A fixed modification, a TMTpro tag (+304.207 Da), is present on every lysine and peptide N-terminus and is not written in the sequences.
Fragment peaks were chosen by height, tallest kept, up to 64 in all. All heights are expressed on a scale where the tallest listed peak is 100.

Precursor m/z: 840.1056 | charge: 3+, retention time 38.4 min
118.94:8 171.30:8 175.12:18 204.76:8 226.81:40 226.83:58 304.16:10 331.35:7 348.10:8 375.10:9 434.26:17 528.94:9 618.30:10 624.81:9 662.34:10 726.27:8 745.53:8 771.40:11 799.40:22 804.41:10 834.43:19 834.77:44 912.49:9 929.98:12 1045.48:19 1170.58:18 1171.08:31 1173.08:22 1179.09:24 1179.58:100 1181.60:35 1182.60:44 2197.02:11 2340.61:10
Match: ENNHLKEQQNGWQER, probability 99%
Chemical formula: C95[13C]14H170N30[15N]4O34
Calculated monoisotopic mass: 2517.2970 Da
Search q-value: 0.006
Neutral mass: 2517.295 Da
Residues whose order the peaks leave open: K6-E7, Q8-G11, W12-Q13
Assigned peaks: y1 at 175.12, y2 at 304.16, y4 at 618.30, y8 at 1045.48, b1 at 434.26, b3 at 662.34, b4 at 799.40, b5 at 912.49, p-17^3 at 834.43, p-17^3 isotope at 834.77

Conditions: Peptides were produced with trypsin as the protease. Acquisition was done on Orbitrap Fusion Lumos.